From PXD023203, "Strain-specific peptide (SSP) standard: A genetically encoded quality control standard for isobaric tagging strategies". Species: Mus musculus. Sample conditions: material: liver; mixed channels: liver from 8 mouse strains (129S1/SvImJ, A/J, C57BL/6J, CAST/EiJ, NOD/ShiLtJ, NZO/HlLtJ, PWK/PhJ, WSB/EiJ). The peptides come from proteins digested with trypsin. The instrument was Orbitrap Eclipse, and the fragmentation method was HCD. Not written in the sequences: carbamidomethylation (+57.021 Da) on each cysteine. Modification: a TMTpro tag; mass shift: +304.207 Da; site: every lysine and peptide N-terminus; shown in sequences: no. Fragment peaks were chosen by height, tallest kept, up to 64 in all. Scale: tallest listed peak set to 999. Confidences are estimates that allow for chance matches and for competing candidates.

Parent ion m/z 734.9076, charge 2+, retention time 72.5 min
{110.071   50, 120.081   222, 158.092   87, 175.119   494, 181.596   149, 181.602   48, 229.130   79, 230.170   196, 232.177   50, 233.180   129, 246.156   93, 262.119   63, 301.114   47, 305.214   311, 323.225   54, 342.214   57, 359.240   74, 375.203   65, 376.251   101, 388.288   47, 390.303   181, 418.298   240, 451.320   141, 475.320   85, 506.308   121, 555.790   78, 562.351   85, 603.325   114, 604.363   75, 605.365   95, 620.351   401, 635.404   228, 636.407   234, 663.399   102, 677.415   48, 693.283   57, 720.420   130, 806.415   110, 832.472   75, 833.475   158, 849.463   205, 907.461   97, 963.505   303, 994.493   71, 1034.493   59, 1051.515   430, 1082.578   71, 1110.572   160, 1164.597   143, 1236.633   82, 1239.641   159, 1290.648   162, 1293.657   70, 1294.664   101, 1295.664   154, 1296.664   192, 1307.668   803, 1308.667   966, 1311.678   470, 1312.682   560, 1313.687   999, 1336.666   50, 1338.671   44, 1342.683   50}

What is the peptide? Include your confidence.
LGSTGENFLAR
Assignment confidence: 99%

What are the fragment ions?
120.08 -> imm(F) | 158.09 -> y1-NH3+ | 175.12 -> y1+ | 229.13 -> y2-NH3+ | 246.16 -> y2+ | 301.11 -> internal-GEN | 305.21 -> cleaved tag | 342.21 -> y3-NH3+ | 359.24 -> y3+ | 375.20 -> y6++ | 390.30 -> a1+ | 418.30 -> b1+ | 475.32 -> b2+ | 506.31 -> y4+ | 562.35 -> b3+ | 603.33 -> y5-NH3+ | 620.35 -> y5+ | 635.40 -> a4+ | 663.40 -> b4+ | 720.42 -> b5+ | 806.42 -> y7+ | 849.46 -> b6+ | 907.46 -> y8+ | 963.51 -> b7+ | 994.49 -> y9+ | 1034.49 -> y10-NH3+ | 1051.52 -> y10+ | 1082.58 -> a8+ | 1110.57 -> b8+

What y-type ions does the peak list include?
y1, y2, y3, y4, y5, y6, y7, y8, y9 and y10.